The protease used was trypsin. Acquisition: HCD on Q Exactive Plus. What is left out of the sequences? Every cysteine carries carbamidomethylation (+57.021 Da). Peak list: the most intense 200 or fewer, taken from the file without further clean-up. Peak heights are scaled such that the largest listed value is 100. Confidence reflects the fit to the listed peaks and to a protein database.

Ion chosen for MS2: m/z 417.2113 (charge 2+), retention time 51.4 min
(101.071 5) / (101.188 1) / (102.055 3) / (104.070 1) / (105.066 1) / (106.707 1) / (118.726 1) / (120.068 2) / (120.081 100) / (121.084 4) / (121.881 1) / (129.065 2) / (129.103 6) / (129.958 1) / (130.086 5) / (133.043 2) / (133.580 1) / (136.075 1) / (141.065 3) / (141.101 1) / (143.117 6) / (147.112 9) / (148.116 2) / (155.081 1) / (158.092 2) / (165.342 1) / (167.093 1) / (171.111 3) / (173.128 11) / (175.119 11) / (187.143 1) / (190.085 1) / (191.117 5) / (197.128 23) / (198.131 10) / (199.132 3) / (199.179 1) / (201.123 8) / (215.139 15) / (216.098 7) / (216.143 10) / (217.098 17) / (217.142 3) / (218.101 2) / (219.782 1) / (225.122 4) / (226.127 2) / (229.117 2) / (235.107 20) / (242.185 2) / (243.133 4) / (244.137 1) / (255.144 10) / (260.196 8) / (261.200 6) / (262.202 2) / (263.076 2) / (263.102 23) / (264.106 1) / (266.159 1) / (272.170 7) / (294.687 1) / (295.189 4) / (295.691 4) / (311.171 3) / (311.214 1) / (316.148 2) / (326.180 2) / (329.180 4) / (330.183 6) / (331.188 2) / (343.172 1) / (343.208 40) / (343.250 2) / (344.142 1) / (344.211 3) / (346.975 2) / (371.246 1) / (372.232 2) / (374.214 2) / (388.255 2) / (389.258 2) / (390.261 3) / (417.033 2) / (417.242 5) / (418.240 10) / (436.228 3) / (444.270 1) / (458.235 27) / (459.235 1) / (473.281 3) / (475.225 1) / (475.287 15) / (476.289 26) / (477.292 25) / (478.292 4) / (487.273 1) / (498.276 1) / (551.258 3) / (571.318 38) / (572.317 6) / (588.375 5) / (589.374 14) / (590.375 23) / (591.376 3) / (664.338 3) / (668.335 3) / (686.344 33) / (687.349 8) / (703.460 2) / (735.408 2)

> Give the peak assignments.
120.081: immonium F | 343.208: y3 | 571.318: y5 | 686.344: y6 | 458.235: y4 | 263.102: b2 | 235.107: a2 | 175.119: y1 | 255.144: y2-NH3 | 687.349: y6 M+1 | 201.123: internal DL-CO | 272.170: y2 | 572.317: y5 M+1 | 121.084: immonium F M+1 | 344.211: y3 M+1 | 668.335: y6-H2O | 326.180: y3-NH3 | 229.117: internal DL | 158.092: y1-NH3 | 344.142: internal DLD | 459.235: y4 M+1 | 264.106: b2 M+1

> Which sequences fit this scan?
FDLDAPR 0.99

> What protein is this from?
Uncharacterized protein (AXG93_593s1060, A0A176WP85), residues 86 to 92.

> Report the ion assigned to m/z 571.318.
The signal at m/z 571.318 corresponds to y5, namely the last 5 residues (LDAPR), charge 1+.

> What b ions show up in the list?
b2.

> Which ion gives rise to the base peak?
That's immonium F at m/z 120.081, in other words the immonium ion of phenylalanine.